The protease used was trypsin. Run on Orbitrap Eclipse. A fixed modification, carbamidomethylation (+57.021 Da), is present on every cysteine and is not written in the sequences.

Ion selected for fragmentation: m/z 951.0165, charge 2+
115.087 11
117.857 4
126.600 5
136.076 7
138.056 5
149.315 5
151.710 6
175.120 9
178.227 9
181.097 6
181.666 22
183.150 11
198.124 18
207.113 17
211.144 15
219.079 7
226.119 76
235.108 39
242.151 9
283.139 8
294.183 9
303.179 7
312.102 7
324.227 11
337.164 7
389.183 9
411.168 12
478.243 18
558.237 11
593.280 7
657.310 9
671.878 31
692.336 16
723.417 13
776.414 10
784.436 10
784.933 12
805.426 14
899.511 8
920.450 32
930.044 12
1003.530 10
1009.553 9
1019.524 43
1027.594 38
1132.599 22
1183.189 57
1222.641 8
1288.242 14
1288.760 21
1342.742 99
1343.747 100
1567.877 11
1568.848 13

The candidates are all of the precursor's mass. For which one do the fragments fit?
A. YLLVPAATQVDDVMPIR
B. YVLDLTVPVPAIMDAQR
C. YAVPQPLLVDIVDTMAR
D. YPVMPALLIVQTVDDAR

Best fit: C

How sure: high, 99%
Labelled peaks: 1343.747 is y12+i; 1342.742 is y12; 1019.524 is y9; 235.108 is b2; 920.450 is y8; 671.878 is y12^2; 1132.599 is y10; 478.243 is y4; 207.113 is a2; 692.336 is y6; 805.426 is y7; 784.933 is y14^2+i; 324.227 is internal PLL; 1567.877 is y14; 784.436 is y14^2; 175.120 is y1; 593.280 is y5; 136.076 is imm Y